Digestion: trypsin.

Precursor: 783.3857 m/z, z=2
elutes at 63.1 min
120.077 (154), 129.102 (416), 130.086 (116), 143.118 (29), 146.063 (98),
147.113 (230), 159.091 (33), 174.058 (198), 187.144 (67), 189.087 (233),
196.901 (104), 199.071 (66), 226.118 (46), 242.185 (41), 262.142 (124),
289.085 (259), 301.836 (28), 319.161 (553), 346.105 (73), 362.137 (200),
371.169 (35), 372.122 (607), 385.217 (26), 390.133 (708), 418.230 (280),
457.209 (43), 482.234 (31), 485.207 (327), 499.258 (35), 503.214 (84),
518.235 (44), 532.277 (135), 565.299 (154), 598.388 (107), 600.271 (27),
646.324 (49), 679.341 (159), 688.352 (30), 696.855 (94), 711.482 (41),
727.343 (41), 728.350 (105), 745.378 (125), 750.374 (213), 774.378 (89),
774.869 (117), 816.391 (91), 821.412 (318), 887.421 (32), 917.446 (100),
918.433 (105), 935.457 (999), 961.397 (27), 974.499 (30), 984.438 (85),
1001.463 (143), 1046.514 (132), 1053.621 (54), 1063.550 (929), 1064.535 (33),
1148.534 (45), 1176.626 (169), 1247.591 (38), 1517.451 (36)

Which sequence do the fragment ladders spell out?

Precursor m/z 783.3857, charge 2+, neutral mass 1564.757 Da.

From the C-terminus, the y series, with water plus one proton (19.018) as its origin:
y1 147.113: +128.095 = K
y2 262.142: +115.029 = D
y3 319.161: +57.019 = G
y4 418.230: +99.069 = V
y5 565.299: +147.069 = F
y6 679.341: +114.042 = N
y7 750.374: +71.033 = A
y8 821.412: +71.038 = A
y9 935.457: +114.045 = N
y10 1063.550: +128.093 = K
y11 1176.626: +113.076 = L/I
Interval from the last y ion to the full peptide (MH+): 389.14 = a gap of unknown composition

b-ion ladder, read starting at the N-terminus, from a single proton (1.007):
b1 174.058: +173.051 = M with the terminal +42.01
b2 289.085: +115.027 = D
b3 390.133: +101.048 = T
b4 503.214: +113.081 = L/I
b(n) 816.391: +313.177 = a gap of unknown composition
b(n) 887.421: +71.030 = A
b(n) 1001.463: +114.042 = N
b(n) 1148.534: +147.071 = F
b(n) 1247.591: +99.057 = V
From the last b ion to the whole peptide (MH+, less water): 300.16 = a gap of unknown composition

The peptide that matches is [+42.0106]-MDTIKNAANFVGDK, with a calculated mass of 1564.756 Da. Telling L from I takes more than these masses.

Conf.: very strong, 99%
Ions assigned: y1-H2O 129.10; y1-NH3 130.09; a1 146.06; y1 147.11; b1 174.06; internal-IK 242.19; y2 262.14; b2 289.09; y3 319.16; a3 362.14; internal-NAAN 371.17; b3-H2O 372.12; internal-KNAA 385.22; b3 390.13; y4 418.23; b4-H2O 485.21; b4 503.21; y10²⁺ 532.28; y5 565.30; y6 679.34; y13-NH3²⁺ 688.35; y13²⁺ 696.86; b6-H2O 727.34; y7 750.37; prec-H2O²⁺ 774.38; prec-NH3²⁺ 774.87; b7 816.39; y8 821.41; b8 887.42; y9-H2O 917.45; y9-NH3 918.43; y9 935.46; b9-NH3 984.44; b9 1001.46; y10-NH3 1046.51; y10 1063.55; b10 1148.53; y11 1176.63; b11 1247.59